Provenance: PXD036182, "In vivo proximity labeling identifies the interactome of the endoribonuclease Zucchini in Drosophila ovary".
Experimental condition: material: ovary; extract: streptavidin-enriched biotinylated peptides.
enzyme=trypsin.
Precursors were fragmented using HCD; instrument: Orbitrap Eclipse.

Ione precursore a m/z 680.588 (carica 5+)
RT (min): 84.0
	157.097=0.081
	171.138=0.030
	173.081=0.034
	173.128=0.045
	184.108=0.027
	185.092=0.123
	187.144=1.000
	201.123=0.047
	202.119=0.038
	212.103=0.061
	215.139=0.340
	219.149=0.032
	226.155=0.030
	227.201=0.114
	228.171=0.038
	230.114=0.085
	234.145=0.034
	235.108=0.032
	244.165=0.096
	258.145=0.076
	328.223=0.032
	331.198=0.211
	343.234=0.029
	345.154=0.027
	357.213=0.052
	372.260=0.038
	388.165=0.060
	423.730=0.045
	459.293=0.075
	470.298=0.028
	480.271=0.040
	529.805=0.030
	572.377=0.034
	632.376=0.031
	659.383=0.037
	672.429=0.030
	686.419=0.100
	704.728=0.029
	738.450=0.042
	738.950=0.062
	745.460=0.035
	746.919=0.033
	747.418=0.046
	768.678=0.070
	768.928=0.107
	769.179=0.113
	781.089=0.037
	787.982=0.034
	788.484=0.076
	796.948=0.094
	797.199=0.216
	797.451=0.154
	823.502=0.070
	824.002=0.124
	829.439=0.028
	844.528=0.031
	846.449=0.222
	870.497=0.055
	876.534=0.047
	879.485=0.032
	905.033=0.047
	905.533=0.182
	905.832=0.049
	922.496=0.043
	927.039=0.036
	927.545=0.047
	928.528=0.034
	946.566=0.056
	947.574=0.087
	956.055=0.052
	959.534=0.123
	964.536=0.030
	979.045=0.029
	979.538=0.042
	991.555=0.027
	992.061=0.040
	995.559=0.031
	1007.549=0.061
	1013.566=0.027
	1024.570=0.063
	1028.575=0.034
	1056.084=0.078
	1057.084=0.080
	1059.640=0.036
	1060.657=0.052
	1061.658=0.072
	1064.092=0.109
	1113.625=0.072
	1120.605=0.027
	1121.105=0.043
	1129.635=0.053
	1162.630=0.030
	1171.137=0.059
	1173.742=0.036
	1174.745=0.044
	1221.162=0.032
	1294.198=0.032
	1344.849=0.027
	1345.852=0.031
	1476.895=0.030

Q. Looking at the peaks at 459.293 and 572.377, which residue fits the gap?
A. It works out to 113.084, which fits leucine or isoleucine (L/I) (residue mass 113.084).

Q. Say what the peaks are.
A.
157.097 → y3-H2O++
173.128 → internal IS-CO
185.092 → internal PS
187.144 → a2
201.123 → internal IS
215.139 → b2
226.155 → internal KP
228.171 → internal VK
234.145 → y2
258.145 → internal ISG
328.223 → b3
331.198 → y3
357.213 → internal SGLV
388.165 → internal LC[Carbamidomethyl]N
423.730 → y7++
459.293 → y4
480.271 → y8++
529.805 → y9++
572.377 → y5
686.419 → y6
781.089 → y20+++
846.449 → y7
870.497 → y15++
905.832 → y23+++
927.039 → y16++
927.545 → y16++ 13C
959.534 → y8
991.555 → y17++
992.061 → y17++ 13C
995.559 → y26+++
1024.570 → y27+++
1056.084 → y18++
1120.605 → y19++
1121.105 → y19++ 13C
1129.635 → y10
1294.198 → y22++

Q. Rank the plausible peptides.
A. TIISGLVKFVTEEELNQRLVAVLC[Carbamidomethyl]NLKPSK [almost certain]

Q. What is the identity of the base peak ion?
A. The peak at m/z 187.144 belongs to a2, i.e. the first 2 residues (TI), charge 1+, minus CO.

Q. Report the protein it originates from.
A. Tyrosine--tRNA ligase (TyrRS, Q9VV60), residues 400 to 429.

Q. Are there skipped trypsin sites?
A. Yes, 2: after K8 and R18.